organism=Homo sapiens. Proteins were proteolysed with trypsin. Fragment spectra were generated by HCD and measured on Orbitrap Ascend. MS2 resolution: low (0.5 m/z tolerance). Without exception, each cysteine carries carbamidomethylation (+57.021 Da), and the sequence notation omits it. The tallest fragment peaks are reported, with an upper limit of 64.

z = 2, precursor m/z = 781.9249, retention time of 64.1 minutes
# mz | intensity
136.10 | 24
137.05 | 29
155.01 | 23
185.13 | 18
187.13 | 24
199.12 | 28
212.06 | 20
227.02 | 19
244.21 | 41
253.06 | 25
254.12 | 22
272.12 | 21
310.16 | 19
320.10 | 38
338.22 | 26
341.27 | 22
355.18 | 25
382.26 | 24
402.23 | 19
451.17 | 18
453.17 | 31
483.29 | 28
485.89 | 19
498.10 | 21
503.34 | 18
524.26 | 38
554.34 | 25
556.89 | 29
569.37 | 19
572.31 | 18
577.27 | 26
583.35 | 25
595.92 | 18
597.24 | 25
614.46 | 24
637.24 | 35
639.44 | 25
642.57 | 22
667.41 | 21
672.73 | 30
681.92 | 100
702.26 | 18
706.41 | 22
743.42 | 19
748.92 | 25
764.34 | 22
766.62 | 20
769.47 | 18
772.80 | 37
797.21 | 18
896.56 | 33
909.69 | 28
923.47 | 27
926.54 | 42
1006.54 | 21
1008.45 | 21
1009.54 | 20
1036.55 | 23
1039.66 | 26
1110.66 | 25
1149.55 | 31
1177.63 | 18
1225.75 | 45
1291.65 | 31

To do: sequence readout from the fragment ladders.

Precursor: m/z 781.9249; charge: 2+; neutral mass: 1561.835 Da.

Series: y; read from: C-terminus; start: water plus a proton (19.018):
y ion 155.01: +135.99 = an open gap
y ion 355.18: +200.17 = tentatively A + E, or L/I + S, or T + V, order unknown
y ion 483.29: +128.11 = K/Q
y ion 554.34: +71.05 = A
y ion 667.41: +113.07 = L/I
y ion 766.62: +99.21 = V
y ion 926.54: +159.92 = C(+57.02)
y ion 1039.66: +113.12 = L/I
y ion 1110.66: +71.00 = A
y ion 1225.75: +115.09 = D
MH+ exceeds the last y ion by 337.09, corresponding to an open gap

For the b series, read from the N-terminus and start from a proton (1.007):
b ion 338.22: +337.21 = an open gap
b ion 453.17: +114.95 = D
b ion 524.26: +71.09 = A
b ion 637.24: +112.98 = L/I
b ion 797.21: +159.97 = C(+57.02)
b ion 896.56: +99.35 = V

That gives {337.21}DALCVLA(K/Q){200.17}{135.99}; these steps do not settle the rest. Mass does not tell L from I, so L stands for either.

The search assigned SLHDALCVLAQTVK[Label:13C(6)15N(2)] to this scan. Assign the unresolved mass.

337.21 = SLH (calculated 337.175)
200.17 = TV (calculated 200.116)
135.99 = K[Label:13C(6)15N(2)] (calculated 136.109)
Its calculated mass is 1561.838 Da, and the precursor gives 1561.835.

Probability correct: 99%
Fragment matches: 137.05: y1-H2O, 155.01: y1, 310.16: a3, 320.10: b3-H2O, 338.22: b3, 355.18: y3, 453.17: b4, 483.29: y4, 524.26: b5, 554.34: y5, 637.24: b6, 667.41: y6, 681.92: y12²⁺, 766.62: y7, 772.80: precursor-H2O²⁺, 797.21: b7, 896.56: b8, 926.54: y8, 1039.66: y9, 1110.66: y10, 1225.75: y11, 1291.65: b12-H2O